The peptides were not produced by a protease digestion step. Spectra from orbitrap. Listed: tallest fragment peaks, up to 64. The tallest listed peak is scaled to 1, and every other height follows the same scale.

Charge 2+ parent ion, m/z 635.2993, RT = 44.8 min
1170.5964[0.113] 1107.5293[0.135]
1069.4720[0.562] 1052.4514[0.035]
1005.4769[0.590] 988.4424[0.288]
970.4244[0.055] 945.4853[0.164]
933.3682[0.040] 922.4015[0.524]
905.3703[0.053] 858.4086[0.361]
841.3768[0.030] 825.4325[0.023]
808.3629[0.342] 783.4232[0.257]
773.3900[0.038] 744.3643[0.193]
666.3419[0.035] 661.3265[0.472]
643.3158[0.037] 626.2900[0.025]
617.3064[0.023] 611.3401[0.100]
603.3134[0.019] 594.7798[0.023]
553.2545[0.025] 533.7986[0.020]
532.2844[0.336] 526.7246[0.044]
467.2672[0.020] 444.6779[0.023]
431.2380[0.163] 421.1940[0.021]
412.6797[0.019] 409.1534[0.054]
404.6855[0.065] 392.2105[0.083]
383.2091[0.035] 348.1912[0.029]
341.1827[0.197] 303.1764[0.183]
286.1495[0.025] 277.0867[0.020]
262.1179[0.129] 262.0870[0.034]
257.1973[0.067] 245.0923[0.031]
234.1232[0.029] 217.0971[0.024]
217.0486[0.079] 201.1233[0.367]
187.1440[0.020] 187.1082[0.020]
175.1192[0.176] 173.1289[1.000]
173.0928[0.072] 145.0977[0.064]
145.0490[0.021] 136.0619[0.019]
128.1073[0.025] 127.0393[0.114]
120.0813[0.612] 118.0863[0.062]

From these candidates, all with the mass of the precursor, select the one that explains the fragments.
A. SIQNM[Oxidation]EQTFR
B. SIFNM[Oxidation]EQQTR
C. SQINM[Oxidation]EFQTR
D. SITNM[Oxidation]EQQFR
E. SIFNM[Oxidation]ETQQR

E, i.e. SIFNM[Oxidation]ETQQR.

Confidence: 0.99
Annotation: 120.0813 (imm(F)) | 173.1289 (a2) | 175.1192 (y1) | 201.1233 (b2) | 234.1232 (FN-CO internal) | 262.0870 (NM[Oxidation] internal) | 262.1179 (FN internal) | 277.0867 (M[Oxidation]E internal) | 286.1495 (y2-NH3) | 303.1764 (y2) | 348.1912 (b3) | 404.6855 (y6++) | 409.1534 (FNM[Oxidation] internal) | 431.2380 (y3) | 526.7246 (y8-NH3++) | 532.2844 (y4) | 626.2900 (precursor-H2O++) | 643.3158 (y5-H2O) | 661.3265 (y5) | 744.3643 (y6-CH4SO) | 808.3629 (y6) | 858.4086 (y7-CH4SO) | 905.3703 (y7-NH3) | 922.4015 (y7) | 1005.4769 (y8-CH4SO) | 1052.4514 (y8-NH3) | 1069.4720 (y8)